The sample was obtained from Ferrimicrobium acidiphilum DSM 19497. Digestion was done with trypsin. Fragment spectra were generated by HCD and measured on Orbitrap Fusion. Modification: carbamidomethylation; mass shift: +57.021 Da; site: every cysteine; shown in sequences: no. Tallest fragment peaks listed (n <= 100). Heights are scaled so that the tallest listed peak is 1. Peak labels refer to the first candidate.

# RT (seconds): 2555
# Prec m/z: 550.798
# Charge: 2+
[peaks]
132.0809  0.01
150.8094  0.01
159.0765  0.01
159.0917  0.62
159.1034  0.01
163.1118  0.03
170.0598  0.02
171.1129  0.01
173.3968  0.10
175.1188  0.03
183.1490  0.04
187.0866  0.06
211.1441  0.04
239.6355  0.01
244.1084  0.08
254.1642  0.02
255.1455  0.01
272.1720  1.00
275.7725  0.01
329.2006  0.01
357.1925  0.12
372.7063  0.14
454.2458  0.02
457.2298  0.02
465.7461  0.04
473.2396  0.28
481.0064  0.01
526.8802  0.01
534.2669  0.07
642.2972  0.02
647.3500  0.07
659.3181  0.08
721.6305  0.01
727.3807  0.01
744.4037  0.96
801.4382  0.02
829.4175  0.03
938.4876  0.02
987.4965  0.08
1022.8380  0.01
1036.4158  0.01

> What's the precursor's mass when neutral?
Result 1099.581 Da; calc: (m/z − 1.00728) × 2.

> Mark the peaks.
immonium W: 159.0917
b2: 171.1129
y1: 175.1188
int. PL-CO: 183.1490
int. PL: 211.1441
int. GW: 244.1084
y2-NH3: 255.1455
y2: 272.1720
a3: 329.2006
b3: 357.1925
y6(2+): 372.7063
b4: 454.2458
y7-NH3(2+): 457.2298
y7(2+): 465.7461
int. PLFD: 473.2396
y4: 534.2669
y5: 647.3500
y6-NH3: 727.3807
y6: 744.4037
b7: 829.4175
y8: 987.4965

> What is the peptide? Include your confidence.
LGWPLFDPR
Confidence: very high

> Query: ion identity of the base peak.
Ion y2 is the peak at m/z 272.1720: the last 2 residues (PR), charge 1+.

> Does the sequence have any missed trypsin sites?
The peptide contains none.

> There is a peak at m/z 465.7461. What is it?
mz=465.7461; ion=y7(2+); description=the last 7 residues (WPLFDPR), charge 2+

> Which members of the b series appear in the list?
b2, b3, b4 and b7.